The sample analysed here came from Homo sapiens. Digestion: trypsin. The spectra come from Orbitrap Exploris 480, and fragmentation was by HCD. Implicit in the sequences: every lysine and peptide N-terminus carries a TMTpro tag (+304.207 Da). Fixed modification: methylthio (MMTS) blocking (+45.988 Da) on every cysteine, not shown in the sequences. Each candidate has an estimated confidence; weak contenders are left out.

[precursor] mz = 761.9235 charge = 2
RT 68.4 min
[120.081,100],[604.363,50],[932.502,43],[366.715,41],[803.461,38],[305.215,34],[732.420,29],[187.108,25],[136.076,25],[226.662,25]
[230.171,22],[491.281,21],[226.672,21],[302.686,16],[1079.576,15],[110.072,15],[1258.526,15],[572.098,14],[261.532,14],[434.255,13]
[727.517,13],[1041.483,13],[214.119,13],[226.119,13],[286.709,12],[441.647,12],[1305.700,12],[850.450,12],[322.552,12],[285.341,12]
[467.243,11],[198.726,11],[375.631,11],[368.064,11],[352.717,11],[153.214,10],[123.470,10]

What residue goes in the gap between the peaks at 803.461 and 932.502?
The two peaks differ by 129.041; this matches glutamate (E), residue mass 129.043.

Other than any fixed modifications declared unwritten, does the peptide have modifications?
None to report.

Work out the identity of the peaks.
434.255 (b1 +E); 491.281 (b2 +G); 604.363 (b3 +I); 732.420 (b4 +Q); 803.461 (b5 +A); 932.502 (b6 +E); 1079.576 (b7 +F); 214.119 (int. VGG); 120.081 (F immonium); 305.215 (intact tag)

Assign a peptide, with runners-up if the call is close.
EGIQAEFVGGVL
How sure: confident

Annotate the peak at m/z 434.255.
The peak at m/z 434.255 is assigned to b1, which represents the first residue (E), charge 1+.

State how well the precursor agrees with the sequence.
Calculation gives m/z 761.9255, hence an error of -2.6 ppm.